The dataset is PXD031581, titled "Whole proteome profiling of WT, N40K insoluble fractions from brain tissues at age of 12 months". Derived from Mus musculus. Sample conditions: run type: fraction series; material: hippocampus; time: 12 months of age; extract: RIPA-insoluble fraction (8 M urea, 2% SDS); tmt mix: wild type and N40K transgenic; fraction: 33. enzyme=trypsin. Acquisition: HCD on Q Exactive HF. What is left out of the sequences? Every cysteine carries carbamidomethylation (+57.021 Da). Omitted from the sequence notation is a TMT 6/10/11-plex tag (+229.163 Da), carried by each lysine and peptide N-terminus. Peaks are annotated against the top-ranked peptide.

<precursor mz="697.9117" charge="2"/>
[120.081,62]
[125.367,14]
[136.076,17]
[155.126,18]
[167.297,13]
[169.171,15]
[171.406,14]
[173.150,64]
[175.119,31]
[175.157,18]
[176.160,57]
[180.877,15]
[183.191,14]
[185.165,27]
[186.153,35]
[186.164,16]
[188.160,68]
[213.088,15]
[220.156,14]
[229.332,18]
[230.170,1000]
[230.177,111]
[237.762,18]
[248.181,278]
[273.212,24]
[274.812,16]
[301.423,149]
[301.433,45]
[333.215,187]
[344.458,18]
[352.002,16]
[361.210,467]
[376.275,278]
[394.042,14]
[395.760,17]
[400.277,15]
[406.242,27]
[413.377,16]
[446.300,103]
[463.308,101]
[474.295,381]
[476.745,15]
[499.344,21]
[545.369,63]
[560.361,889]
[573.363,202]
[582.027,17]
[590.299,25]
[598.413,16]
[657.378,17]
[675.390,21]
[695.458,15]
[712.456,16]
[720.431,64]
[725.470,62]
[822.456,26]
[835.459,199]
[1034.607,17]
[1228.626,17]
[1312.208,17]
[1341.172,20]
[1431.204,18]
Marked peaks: 230.170 = intact tag; 560.361 = y3; 361.210 = b1; 474.295 = b2; 376.275 = y1; 573.363 = b3; 835.459 = b5; 333.215 = a1; 446.300 = a2; 463.308 = y2; 720.431 = b4; 545.369 = a3; 120.081 = imm(F); 822.456 = y5; 675.390 = y4; 657.378 = y4-H2O; 1034.607 = y7; 213.088 = int DP
Likeliest peptide: MLVFDPSK (0.99)
Mods: only the fixed ones | Precursor error: +3.1 ppm | Matched intensity: 73% | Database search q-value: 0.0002 | Source protein: Serine/threonine-protein kinase NLK (Nlk, O54949) | Location: 407-414 | Taxon: Mus musculus | Stretches of unproven order: none